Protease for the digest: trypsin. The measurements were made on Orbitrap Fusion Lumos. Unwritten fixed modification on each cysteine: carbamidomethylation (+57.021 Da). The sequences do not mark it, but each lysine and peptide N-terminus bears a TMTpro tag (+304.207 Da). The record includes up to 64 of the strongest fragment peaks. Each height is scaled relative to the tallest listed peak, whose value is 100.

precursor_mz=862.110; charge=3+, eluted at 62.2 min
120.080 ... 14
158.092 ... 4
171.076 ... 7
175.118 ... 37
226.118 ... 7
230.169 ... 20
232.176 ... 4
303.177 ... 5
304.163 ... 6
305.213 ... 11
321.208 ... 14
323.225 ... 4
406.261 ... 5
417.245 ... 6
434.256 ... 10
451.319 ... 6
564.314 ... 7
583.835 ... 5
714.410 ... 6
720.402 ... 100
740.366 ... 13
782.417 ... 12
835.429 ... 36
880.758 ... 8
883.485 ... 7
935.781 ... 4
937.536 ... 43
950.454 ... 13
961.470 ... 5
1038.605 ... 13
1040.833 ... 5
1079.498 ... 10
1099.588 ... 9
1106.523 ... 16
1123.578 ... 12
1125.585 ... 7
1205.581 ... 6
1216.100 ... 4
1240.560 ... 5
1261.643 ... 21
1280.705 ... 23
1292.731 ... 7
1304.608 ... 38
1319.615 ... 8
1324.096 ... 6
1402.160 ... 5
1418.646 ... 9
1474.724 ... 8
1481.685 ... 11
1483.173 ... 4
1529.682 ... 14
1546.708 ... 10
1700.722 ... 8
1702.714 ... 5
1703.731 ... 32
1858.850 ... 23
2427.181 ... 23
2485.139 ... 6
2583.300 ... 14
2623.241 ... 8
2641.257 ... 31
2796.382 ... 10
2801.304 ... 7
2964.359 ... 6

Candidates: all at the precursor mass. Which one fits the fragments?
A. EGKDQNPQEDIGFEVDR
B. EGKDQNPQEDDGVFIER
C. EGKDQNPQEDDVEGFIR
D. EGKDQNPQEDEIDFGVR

The answer is EGKDQNPQEDDGVFIER, option B.

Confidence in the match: confident, 99%
Fragment annotation: y1 (175.118), y2 (304.163), y3 (417.245), y4 (564.314), y6 (720.402), y7 (835.429), y8 (950.454), y9 (1079.498), y11 (1304.608), y12 (1418.646), y13 (1546.708), b1 (434.256), b4 (1038.605), b5(2+) (583.835), b6 (1280.705), b12(2+) (961.470), y1-17 (158.092), y13-17 (1529.682), a1 (406.261), int PQ (226.118), imm F (120.080), tag ion (305.213)